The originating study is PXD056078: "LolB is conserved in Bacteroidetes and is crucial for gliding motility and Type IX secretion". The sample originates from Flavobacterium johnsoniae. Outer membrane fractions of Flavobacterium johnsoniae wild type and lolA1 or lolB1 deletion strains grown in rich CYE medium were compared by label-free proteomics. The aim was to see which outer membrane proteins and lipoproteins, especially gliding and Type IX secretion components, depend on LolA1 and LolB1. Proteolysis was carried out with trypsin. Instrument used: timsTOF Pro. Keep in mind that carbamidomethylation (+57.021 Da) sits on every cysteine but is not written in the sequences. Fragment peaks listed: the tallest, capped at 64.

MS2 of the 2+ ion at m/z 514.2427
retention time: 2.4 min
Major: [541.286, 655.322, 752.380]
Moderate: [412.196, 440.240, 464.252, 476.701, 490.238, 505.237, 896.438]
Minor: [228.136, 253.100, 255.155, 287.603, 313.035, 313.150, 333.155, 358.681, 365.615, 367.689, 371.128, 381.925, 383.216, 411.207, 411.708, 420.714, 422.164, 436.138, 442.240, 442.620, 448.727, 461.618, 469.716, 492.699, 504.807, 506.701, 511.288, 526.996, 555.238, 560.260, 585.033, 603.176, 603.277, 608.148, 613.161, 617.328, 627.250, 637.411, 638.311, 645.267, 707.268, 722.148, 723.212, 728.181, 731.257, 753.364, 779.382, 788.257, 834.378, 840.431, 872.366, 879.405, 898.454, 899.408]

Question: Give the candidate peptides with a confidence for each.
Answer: MGSPNTGAHR
Chance of being right: 99%
Alternative assignments: none close

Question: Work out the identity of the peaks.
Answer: y7 = 752.380, y6 = 655.322, y5 = 541.286, y4 = 440.240, y9 = 896.438, p-H2O^2 = 505.237, y3 = 383.216, y6-NH3 = 638.311, y9^2 = 448.727, y7-H2O^2 = 367.689, b7-H2O = 627.250, b7 = 645.267, y8-H2O^2 = 411.207, internal-PNT = 313.150, y9-NH3 = 879.405